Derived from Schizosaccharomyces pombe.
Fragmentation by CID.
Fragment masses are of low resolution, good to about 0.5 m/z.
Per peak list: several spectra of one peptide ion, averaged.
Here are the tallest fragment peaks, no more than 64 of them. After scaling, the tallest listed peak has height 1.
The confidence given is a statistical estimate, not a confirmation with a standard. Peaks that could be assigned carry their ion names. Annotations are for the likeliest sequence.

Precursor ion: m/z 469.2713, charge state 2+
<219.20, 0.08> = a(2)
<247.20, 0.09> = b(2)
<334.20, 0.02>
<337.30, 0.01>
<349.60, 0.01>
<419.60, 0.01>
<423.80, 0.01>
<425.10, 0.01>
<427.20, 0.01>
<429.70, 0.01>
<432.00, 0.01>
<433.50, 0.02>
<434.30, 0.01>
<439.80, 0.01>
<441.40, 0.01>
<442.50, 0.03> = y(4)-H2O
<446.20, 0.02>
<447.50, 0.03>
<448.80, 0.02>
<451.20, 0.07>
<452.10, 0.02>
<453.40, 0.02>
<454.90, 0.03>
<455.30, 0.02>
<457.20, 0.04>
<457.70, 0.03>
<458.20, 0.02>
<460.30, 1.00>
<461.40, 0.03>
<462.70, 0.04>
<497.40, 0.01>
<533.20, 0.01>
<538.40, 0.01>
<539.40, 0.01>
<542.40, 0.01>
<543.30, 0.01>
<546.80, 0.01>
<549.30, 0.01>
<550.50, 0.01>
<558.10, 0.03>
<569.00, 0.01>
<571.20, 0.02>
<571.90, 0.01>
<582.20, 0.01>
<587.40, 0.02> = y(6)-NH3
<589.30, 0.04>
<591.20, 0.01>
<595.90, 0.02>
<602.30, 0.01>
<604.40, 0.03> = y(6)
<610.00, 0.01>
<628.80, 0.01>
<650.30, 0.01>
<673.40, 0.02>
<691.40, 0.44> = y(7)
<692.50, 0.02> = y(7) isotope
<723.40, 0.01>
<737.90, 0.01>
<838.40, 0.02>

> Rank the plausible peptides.
1. VFSGSLSLK | high

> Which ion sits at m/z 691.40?
That peak, m/z 691.40, is y(7): the last 7 residues (SGSLSLK), charge 1+.

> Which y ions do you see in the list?
y6 and y7.

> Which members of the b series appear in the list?
b2.

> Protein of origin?
Long-chain-fatty-acid--CoA ligase 2 (lcf2, Q9P7D7), residues 372 to 380.